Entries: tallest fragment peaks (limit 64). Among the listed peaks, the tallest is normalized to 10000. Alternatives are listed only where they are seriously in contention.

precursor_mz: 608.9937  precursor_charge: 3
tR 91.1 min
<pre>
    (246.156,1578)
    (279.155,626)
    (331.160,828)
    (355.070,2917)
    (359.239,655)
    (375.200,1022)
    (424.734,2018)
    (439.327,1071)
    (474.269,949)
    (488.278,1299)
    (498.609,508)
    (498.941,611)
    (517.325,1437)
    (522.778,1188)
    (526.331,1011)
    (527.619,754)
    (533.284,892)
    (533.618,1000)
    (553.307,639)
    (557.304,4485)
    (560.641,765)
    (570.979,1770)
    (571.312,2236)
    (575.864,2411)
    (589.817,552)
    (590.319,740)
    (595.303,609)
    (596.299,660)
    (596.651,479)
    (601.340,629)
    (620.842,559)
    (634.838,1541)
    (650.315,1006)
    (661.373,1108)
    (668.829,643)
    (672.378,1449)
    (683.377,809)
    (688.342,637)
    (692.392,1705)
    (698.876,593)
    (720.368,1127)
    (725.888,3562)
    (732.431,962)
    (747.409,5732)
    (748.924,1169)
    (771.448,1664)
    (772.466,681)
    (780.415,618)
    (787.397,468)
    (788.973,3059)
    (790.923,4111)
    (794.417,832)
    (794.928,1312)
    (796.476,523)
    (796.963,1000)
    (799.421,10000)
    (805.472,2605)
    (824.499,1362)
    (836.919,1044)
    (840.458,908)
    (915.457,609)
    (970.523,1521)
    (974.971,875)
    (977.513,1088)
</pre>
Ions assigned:
246.156  y2
279.155  y5^2
375.200  b4
424.734  y7^2
474.269  y8^2
533.284  y13^3
533.618  y13^3+i
553.307  b10^2
557.304  y5
570.979  y14^3
571.312  y14^3+i
634.838  b11^2
661.373  y11^2
720.368  y6
725.888  y12^2
799.421  y13^2
977.513  b9
Best candidate: GGIFENFLVKYPDVAR
Confidence in the match: almost certain, 99%
Runners-up: none found
Elemental formula: C86H129N21O23 | Theoretical neutral mass: 1823.9570 Da | Mass error: +1.2 ppm | Bonds covered: 9 of 15 | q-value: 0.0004 | Residues whose order the peaks leave open: N6-L8, P12-V14, A15-R16

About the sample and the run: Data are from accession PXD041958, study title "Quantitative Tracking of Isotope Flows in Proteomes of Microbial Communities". Recorded for this sample: organism: acid mine drainage microbial community; material: biofilm; time: time point 0; setting: laboratory bioreactor, 40 °C, aerobic. Enzyme used for proteolysis: trypsin. How were the spectra acquired? On LTQ Orbitrap Velos, using CID.